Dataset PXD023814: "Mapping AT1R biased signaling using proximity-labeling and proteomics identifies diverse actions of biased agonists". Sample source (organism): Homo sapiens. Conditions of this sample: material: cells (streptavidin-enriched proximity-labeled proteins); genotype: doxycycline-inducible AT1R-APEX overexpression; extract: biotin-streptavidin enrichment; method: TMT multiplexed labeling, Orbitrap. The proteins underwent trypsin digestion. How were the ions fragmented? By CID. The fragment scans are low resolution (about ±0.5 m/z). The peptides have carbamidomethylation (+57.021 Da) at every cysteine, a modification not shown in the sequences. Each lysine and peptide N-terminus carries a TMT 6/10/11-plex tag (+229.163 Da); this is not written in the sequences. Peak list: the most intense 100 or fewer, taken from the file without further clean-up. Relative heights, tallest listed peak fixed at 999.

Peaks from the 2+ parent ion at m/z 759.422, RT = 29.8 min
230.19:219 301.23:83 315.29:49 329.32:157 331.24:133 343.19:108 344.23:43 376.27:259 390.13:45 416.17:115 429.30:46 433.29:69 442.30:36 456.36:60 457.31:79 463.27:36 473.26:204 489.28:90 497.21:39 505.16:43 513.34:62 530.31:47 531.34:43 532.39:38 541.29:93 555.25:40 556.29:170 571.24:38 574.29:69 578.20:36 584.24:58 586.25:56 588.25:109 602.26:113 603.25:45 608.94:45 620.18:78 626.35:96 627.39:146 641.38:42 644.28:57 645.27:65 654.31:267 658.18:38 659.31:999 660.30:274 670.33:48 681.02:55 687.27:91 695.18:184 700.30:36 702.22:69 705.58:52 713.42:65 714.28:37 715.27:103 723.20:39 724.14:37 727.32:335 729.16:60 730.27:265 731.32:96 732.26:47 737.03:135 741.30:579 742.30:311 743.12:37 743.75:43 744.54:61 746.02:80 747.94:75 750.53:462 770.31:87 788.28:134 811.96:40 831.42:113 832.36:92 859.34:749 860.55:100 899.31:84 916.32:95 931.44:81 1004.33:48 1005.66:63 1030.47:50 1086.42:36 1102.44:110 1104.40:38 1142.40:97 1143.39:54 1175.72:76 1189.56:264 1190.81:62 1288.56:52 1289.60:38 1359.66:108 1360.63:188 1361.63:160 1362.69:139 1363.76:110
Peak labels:
m/z 301.23: a1
m/z 376.27: y1
m/z 416.17: b2
m/z 505.16: y2
m/z 574.29: a3
m/z 584.24: b3-H2O
m/z 602.26: b3
m/z 603.25: b3 isotope
m/z 641.38: y4-H2O
m/z 659.31: y4
m/z 660.30: y4 isotope
m/z 730.27: b4
m/z 731.32: b4 isotope
m/z 750.53: precursor-H2O++
m/z 770.31: y5-H2O
m/z 788.28: y5
m/z 831.42: a5
m/z 859.34: b5
m/z 916.32: y6
m/z 1102.44: y7
m/z 1142.40: b8
m/z 1143.39: b8 isotope
m/z 1189.56: y8
Peptide: VSWQEPGEK
Assignment confidence: 99%
Modifications: only the fixed ones
Calculated mass: 1516.8291 Da
Matched intensity: 40%
Bond coverage: 7 of 8
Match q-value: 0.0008
Source protein: Protein sidekick-2 (SDK2, Q58EX2)